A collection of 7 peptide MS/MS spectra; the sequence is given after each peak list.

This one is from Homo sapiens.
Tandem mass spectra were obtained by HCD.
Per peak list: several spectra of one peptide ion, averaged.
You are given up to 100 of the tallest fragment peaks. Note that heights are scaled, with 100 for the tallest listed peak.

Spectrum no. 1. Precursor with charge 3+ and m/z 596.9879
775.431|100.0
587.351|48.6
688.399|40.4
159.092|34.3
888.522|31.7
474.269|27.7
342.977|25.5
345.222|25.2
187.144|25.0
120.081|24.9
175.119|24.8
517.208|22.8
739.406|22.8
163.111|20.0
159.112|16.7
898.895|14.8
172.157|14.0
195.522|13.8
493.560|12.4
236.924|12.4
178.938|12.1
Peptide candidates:
1. VSDWGALATISTLEAVR [0.90]
Fragment assignments:
159.09,imm(W)
159.11,a(2)
175.12,y(1)
345.22,y(3)
474.27,y(4)
587.35,y(5)
688.40,y(6)
775.43,y(7)
888.52,y(8)

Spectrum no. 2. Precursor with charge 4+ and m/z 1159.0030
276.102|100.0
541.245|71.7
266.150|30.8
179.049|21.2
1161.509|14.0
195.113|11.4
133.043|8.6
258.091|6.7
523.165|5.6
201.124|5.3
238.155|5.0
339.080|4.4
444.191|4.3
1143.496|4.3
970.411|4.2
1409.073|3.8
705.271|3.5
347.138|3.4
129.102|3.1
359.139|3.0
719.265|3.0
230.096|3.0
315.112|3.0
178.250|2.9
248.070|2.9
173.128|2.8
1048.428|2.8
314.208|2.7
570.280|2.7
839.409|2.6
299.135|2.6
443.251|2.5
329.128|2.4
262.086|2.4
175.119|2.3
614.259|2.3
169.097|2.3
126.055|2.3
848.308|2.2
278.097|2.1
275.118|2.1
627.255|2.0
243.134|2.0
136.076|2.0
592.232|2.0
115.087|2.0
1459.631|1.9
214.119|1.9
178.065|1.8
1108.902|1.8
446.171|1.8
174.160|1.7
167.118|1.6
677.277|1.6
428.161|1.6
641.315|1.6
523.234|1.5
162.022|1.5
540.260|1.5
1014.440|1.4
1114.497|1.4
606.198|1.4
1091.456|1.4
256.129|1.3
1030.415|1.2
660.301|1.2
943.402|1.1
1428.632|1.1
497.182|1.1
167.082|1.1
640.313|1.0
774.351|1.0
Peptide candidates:
1. SLLESEDC[+57.0215]NLPSNPC[+57.0215]ATTNAC[+57.0215]SKPIGPC[+57.0215]LSNPC[+57.0215]TSC[+57.0215]VPPAPC[+57.0215] [0.90]
Fragment assignments:
133.04,imm(C(cam))
167.12,int. PP-28
169.10,int. PA
173.13,a(2)
179.05,y(1)
195.11,int. PP
201.12,b(2)
243.13,int. LE
248.07,int. C[+57.0215]S
258.09,y(2)-18
262.09,int. C[+57.0215]T
266.15,int. PPA
276.10,y(2)
299.14,int. PSN
314.21,b(3)
315.11,int. GPC[+57.0215]
329.13,y(3)-18
347.14,y(3)
359.14,int. PC[+57.0215]T
443.25,b(4)
444.19,y(4)
446.17,int. PC[+57.0215]TS
541.25,y(5)
606.20,int. PC[+57.0215]TSC[+57.0215]
627.26,int. PSNPC[+57.0215]A
640.31,y(6)
641.32,b(6)-18
705.27,int. PC[+57.0215]TSC[+57.0215]V
774.35,b(7)
970.41,y(9)-18
1030.42,b(9)-18
1048.43,b(9)
1143.50,b(10)-18
1161.51,b(10)
1459.63,b(13)

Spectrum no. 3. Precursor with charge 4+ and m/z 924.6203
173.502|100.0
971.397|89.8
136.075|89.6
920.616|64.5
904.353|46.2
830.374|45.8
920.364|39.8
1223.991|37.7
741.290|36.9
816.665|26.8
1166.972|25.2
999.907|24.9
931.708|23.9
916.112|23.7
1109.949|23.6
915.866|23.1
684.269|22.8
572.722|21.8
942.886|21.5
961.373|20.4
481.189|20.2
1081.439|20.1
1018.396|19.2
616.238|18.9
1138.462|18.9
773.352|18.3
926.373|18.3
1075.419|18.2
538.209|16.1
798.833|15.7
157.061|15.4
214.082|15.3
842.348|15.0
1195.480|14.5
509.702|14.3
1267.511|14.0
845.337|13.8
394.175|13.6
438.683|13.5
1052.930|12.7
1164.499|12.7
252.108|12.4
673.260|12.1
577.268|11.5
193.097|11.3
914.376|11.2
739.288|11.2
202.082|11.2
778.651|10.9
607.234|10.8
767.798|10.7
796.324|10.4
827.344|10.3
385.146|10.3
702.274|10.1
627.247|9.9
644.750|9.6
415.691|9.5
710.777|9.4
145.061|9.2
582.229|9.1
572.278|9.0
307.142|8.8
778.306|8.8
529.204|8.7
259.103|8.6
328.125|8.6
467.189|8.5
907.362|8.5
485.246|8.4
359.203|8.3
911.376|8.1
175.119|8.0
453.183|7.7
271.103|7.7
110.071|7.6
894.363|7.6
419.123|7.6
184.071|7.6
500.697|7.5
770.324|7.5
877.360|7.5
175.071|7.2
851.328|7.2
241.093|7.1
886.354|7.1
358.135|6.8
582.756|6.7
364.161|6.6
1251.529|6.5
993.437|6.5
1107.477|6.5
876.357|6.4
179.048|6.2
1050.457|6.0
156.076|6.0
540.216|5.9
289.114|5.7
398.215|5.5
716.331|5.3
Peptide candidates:
1. GGHGGSSSGGYGGGSSGGGGGGYGGGSSGGGSSSGGGYGGGSSSGGHK [0.99]
Fragment assignments:
110.07,imm(H)
136.08,imm(Y)
145.06,int. GS
157.06,int. SS-18
175.07,int. SS
184.07,int. GGS-18
202.08,int. GGS
252.11,b(3)
259.10,int. GGGS
289.11,int. GGSS
398.22,y(4)
415.69,y(10)^2+
453.18,b(6)
481.19,b(12)^2+
485.25,y(5)
500.70,b(13)-18^2+
509.70,b(13)^2+
529.20,b(14)-18^2+
538.21,b(14)^2+
540.22,b(7)
572.28,y(6)
572.72,b(15)-18^2+
582.76,y(14)^2+
616.24,b(16)-18^2+
627.25,b(8)
644.75,b(17)-18^2+
673.26,b(18)-18^2+
684.27,b(9)
710.78,b(19)^2+
716.33,y(8)
739.29,b(20)^2+
741.29,b(10)
767.80,b(21)^2+
770.32,y(19)^2+
773.35,y(9)
798.83,y(20)^2+
830.37,y(10)
842.35,y(21)^2+
845.34,y(33)^3+
876.36,a(11)
877.36,y(22)-17^2+
904.35,b(11)
914.38,y(23)^2+
920.36,precursor-17^4+
920.62,precursor-17^4+ M+1
942.89,y(24)^2+
961.37,b(12)
971.40,y(25)^2+
993.44,y(11)
1018.40,b(13)
1050.46,y(12)
1052.93,y(26)^2+
1075.42,b(14)
1081.44,y(27)^2+
1107.48,y(13)
1109.95,y(28)^2+
1138.46,y(29)^2+
1164.50,y(14)
1166.97,y(30)^2+
1195.48,y(31)^2+
1223.99,y(32)^2+
1251.53,y(15)
1267.51,y(33)^2+

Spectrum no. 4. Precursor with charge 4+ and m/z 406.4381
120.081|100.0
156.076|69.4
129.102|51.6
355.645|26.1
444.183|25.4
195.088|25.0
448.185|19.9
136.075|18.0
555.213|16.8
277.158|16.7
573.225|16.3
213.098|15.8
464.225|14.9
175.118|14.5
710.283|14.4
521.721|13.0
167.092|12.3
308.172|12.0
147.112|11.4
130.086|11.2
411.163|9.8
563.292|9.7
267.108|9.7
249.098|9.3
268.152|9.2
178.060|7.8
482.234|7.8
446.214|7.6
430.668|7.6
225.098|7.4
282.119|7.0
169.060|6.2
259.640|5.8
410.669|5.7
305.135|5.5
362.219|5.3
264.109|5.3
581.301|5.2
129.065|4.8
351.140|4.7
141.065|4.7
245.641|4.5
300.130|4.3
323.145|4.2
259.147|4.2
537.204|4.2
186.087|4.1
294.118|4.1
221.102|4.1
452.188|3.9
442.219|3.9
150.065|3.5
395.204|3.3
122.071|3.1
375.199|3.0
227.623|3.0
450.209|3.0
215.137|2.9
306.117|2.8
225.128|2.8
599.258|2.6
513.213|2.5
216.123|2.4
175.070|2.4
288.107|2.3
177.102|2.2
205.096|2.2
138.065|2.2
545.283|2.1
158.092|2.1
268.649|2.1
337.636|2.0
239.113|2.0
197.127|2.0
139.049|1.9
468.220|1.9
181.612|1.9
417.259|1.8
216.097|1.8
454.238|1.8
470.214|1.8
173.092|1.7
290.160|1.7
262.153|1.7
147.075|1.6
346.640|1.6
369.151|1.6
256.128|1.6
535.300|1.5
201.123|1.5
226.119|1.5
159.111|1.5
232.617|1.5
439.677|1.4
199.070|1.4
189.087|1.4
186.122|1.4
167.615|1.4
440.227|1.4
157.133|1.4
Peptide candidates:
1. LGHSSVFGQHESGSGH [0.99]
Fragment assignments:
120.08,imm(F)
138.07,y(1)-18
147.08,int. SS-28
156.08,y(1)
158.09,int. GQ-28
175.07,int. SS
177.10,int. FG-28
186.09,int. GQ
195.09,y(2)-18
205.10,int. FG
213.10,y(2)
225.10,int. HS
232.62,b(5)-18^2+
239.11,int. HE-28
249.10,int. HE-18
267.11,int. HE
282.12,y(3)-18
290.16,b(3)-18
300.13,y(3)
308.17,b(3)
323.15,int. GQH
346.64,y(7)-18^2+
355.65,y(7)^2+
369.15,int. GHSS
395.20,b(4)
410.67,y(8)-18^2+
411.16,y(8)-17^2+
439.68,y(9)-17^2+
444.18,y(5)
448.19,y(9)^2+
452.19,int. GQHE
454.24,a(5)
464.23,b(5)-18
470.21,int. FGQH
482.23,b(5)
521.72,y(10)^2+
555.21,y(6)-18
563.29,b(6)-18
573.23,y(6)
581.30,b(6)
710.28,y(7)

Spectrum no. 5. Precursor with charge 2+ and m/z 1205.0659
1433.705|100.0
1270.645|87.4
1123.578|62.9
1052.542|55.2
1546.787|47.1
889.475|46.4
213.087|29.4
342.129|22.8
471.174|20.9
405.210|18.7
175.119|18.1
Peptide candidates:
1. TGPDEESFLYFAYGSNLLTER [0.90]
Fragment assignments:
175.12,y(1)
213.09,int. PD
342.13,int. PDE
405.21,y(3)
471.17,int. PDEE
889.48,y(8)
1052.54,y(9)
1123.58,y(10)
1270.65,y(11)
1433.71,y(12)
1546.79,y(13)

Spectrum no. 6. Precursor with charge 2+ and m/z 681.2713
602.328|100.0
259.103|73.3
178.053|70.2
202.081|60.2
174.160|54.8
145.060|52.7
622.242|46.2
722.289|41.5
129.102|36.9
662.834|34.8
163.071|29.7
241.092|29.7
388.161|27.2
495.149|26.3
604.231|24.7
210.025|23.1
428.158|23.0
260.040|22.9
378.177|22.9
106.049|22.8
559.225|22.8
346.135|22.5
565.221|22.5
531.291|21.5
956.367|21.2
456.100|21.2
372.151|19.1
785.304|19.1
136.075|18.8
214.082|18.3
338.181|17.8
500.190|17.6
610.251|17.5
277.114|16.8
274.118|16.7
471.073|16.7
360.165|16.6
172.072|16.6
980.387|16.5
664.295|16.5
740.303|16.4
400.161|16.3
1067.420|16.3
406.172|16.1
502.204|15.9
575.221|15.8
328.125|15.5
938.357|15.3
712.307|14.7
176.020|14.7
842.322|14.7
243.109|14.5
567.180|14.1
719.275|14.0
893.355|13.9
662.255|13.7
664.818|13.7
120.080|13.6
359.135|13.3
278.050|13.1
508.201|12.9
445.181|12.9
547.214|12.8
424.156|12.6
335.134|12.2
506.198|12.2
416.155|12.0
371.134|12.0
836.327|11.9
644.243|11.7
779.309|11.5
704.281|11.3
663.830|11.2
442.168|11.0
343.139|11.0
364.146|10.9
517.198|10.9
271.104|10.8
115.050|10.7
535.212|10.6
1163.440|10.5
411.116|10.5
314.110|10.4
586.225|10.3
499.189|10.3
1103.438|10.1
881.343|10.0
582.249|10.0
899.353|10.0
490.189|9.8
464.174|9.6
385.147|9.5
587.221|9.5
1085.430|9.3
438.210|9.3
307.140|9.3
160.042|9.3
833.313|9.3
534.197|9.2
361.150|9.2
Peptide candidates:
1. GGGSFGGGYGGGSSGGGS [0.99]
Fragment assignments:
106.05,y(1)
115.05,b(2)
120.08,imm(F)
136.08,imm(Y)
145.06,y(2)-18
163.07,y(2)
172.07,b(3)
202.08,y(3)-18
241.09,b(4)-18
259.10,b(4)
277.11,y(4)
335.13,int. GGGY
346.14,y(5)-18
364.15,y(5)
378.18,a(5)
388.16,b(5)-18
406.17,b(5)
445.18,b(6)-18
490.19,y(7)-18
502.20,b(7)-18
508.20,y(7)
547.21,y(8)-18
559.23,b(8)-18
565.22,y(8)
604.23,y(9)-18
622.24,y(9)
712.31,a(9)
722.29,b(9)-18
740.30,b(9)
779.31,b(10)-18
785.30,y(10)
836.33,b(11)-18
842.32,y(11)
881.34,y(12)-18
893.36,b(12)-18
899.35,y(12)
938.36,y(13)-18
956.37,y(13)
980.39,b(13)-18
1067.42,b(14)-18
1085.43,b(14)
1103.44,y(14)

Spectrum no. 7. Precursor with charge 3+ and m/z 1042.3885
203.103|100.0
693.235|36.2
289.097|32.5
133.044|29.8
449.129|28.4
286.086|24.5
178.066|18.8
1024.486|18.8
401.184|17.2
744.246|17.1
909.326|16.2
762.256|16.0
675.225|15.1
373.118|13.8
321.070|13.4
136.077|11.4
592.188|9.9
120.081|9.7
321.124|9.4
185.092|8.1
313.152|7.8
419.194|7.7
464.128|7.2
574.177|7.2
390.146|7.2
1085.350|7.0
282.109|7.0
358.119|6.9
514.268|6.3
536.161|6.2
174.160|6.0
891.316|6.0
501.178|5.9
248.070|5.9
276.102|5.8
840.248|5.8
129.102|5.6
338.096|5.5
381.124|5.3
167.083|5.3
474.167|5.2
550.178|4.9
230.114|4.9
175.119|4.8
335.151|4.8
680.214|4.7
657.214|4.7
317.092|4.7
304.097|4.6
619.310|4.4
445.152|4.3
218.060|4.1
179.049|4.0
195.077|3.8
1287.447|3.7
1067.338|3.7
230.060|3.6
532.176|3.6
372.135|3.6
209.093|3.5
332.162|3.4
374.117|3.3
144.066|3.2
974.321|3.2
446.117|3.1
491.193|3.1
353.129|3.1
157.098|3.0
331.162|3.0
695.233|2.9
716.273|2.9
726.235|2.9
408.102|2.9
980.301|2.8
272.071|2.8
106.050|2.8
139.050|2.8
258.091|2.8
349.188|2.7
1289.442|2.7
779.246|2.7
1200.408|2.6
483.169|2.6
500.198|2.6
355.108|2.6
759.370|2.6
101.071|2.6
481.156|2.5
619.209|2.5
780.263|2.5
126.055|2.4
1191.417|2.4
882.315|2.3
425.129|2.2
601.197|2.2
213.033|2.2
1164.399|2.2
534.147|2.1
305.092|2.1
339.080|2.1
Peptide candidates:
1. [+42.0106]-TC[+57.0215]C[+57.0215]QTSFC[+57.0215]GYPSFSISGTC[+57.0215]GSSC[+57.0215]C[+57.0215]QPS [0.99]
Fragment assignments:
101.07,imm(Q)
106.05,y(1)
120.08,imm(F)
133.04,imm(C(cam))
136.08,imm(Y)
144.07,b(1)
185.09,y(2)-18
203.10,y(2)
218.06,int. C[+57.0215]G
230.06,int. SC[+57.0215]-18
230.11,int. QT
248.07,int. SC[+57.0215]
276.10,a(2)
286.09,b(2)-18
289.10,int. C[+57.0215]Q
304.10,b(2)
305.09,int. C[+57.0215]GS
313.15,y(3)-18
321.07,int. C[+57.0215]C[+57.0215]
331.16,y(3)
332.16,int. PSF
372.14,int. C[+57.0215]QT-18
381.12,int. C[+57.0215]GY
390.15,int. C[+57.0215]QT
408.10,int. SC[+57.0215]C[+57.0215]
419.19,int. PSFS
446.12,b(3)-18
449.13,int. C[+57.0215]C[+57.0215]Q
464.13,b(3)
474.17,y(4)-17
491.19,y(4)
536.16,int. SC[+57.0215]C[+57.0215]Q
550.18,int. C[+57.0215]C[+57.0215]QT
574.18,b(4)-18
592.19,b(4)
619.31,int. PSFSIS
675.23,b(5)-18
693.24,b(5)
762.26,b(6)-18
780.26,b(6)
882.32,y(8)
909.33,b(7)-18
1200.41,y(11)
1287.45,y(12)
1289.44,b(10)-18